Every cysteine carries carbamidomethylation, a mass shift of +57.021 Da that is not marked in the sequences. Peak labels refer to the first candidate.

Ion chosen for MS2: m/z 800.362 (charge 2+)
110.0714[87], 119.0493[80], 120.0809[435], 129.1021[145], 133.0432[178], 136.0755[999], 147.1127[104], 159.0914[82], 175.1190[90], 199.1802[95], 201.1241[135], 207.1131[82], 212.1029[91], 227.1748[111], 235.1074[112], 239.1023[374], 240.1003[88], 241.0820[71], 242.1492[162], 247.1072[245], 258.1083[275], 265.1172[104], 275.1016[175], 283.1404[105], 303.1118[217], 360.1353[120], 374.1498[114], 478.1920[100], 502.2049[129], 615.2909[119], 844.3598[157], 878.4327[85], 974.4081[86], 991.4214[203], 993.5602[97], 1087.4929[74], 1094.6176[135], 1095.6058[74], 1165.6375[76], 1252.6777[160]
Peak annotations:
239.10 y2 +YG
303.11 b3 +AAC
374.15 b4 +A
502.20 b5 +Q
615.29 b6 +L
844.36 b8 +ND
991.42 b9 +F
478.19 y4-H2O
974.41 b9-NH3
1087.49 b10-NH3
242.15 QL internal
258.11 QE internal
360.14 CAQ internal
120.08 F immonium
133.04 C(cam) immonium
136.08 Y immonium
Possible sequences:
#1 AACAQLNDFLQEYG, near certain
PTMs: only the fixed ones | Formula: C69H102N18O24S | Theoretical neutral mass: 1598.7035 Da | Matched intensity: 59% | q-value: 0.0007 | Precursor neutral mass: 1598.709 Da | Termini: one end was not made by the enzyme

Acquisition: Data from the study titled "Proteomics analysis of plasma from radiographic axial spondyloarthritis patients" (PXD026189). Sample origin: Homo sapiens. Sample details: material: depleted plasma; treatment: adalimumab; clinical group: axial spondyloarthritis, non-responder. Proteins were cut into peptides with trypsin. The experiment used Q Exactive HF as its mass spectrometer.